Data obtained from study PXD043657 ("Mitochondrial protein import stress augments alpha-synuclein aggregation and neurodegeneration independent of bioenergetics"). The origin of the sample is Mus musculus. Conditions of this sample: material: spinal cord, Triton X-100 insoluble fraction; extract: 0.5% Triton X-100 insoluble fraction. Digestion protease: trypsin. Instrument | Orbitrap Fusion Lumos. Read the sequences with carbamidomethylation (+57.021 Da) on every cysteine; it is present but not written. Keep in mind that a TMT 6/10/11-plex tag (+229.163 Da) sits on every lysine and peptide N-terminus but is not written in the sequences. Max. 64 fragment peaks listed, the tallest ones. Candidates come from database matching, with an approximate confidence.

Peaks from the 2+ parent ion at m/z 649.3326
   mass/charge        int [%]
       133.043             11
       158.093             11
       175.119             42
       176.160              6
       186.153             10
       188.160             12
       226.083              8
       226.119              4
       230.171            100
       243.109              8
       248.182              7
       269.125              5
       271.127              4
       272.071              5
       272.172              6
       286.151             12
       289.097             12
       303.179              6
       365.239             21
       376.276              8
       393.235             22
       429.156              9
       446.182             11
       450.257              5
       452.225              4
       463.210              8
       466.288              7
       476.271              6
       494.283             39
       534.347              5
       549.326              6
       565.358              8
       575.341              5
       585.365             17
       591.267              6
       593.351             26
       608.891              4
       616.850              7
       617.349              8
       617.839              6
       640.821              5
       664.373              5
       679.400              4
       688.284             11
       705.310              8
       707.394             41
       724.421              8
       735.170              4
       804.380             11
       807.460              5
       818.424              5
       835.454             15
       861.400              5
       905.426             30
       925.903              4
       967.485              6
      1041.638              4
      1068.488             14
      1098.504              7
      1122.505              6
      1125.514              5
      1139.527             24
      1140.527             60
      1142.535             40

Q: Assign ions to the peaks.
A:
y1: 175.12
y2: 303.18
y3: 463.21
y4: 591.27
y5: 705.31
y6: 804.38
y7: 905.43
b1: 393.24
b2: 494.28
b3: 593.35
b4: 707.39
b5: 835.45
y1-17: 158.09
y2-17: 286.15
y3-17: 446.18
y5-17: 688.28
b2-18: 476.27
b3-18: 575.34
b5-17: 818.42
a1: 365.24
a2: 466.29
a3: 565.36
a4: 679.40
a5: 807.46
precursor-17^2+: 640.82
int(NQ): 243.11
int(QC): 289.10
Imm-C(cam): 133.04
intact tag: 230.17

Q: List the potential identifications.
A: YTVNQCQR, 99%

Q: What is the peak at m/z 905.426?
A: That's y7 at m/z 905.426, in other words the last 7 residues (TVNQCQR), charge 1+.

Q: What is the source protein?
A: Ceruloplasmin (Cp, Q61147), residues 708 to 715.

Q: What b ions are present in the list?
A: b1, b2, b3, b4 and b5.